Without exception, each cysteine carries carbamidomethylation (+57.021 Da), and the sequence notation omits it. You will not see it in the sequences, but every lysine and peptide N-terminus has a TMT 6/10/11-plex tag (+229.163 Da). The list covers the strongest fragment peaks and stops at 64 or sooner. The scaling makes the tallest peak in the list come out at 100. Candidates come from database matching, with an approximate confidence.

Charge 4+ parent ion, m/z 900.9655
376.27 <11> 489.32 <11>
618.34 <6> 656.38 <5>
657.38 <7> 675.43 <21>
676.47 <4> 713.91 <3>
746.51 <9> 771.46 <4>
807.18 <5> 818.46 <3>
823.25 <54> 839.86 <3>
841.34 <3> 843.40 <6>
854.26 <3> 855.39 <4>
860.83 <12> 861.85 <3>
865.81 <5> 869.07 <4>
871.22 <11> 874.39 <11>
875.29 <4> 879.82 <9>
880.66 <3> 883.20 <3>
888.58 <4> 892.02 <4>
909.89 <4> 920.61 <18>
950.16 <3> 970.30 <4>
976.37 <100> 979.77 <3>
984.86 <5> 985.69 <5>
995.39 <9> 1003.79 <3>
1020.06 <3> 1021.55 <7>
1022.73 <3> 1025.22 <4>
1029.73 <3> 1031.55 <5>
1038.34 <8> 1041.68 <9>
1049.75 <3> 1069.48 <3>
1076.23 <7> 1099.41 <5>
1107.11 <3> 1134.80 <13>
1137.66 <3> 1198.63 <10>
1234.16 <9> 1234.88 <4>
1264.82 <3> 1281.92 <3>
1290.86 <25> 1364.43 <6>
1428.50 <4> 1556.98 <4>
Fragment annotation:
376.27 → y(1)
489.32 → y(2)
618.34 → y(3)
656.38 → b(10) 2+
657.38 → y(4)-H2O
675.43 → y(4)
676.47 → y(4) isotope
713.91 → b(11) 2+
746.51 → y(5)
771.46 → b(12) 2+
823.25 → b(21) 3+
871.22 → b(14) 2+
874.39 → y(6)
875.29 → y(6) isotope
920.61 → b(15) 2+
995.39 → y(16) 2+
1021.55 → y(7)
1022.73 → y(7) isotope
1041.68 → b(17) 2+
1134.80 → b(19) 2+ or y(8)
1198.63 → b(9)
1234.16 → b(21) 2+
1290.86 → b(22) 2+
1556.98 → b(27) 2+
Candidates, best first:
  QANRDPDTAIDDAQVELDAQALFQAGELK 99%
Precursor error: -4.0 ppm
Matched intensity: 50%
Cleavages seen: 16 of 28
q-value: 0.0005
Protein match: Annexin A5 (Anxa5, P14668)
Termini: one end was not made by the enzyme
Residues the ladder does not order: Q1-A9, E16-L17, D18-A21

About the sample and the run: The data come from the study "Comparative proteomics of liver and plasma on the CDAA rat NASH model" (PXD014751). The sample was prepared from Rattus norvegicus. Sample conditions: strain: Han Wistar (RjHan:WI); time: 12 weeks on diet; diet: CDAA and CSAA animals mixed in one TMT plex. The sample was digested using trypsin. These are CID spectra acquired on Orbitrap Fusion Lumos. Expect fragment mass errors of up to 0.5 m/z.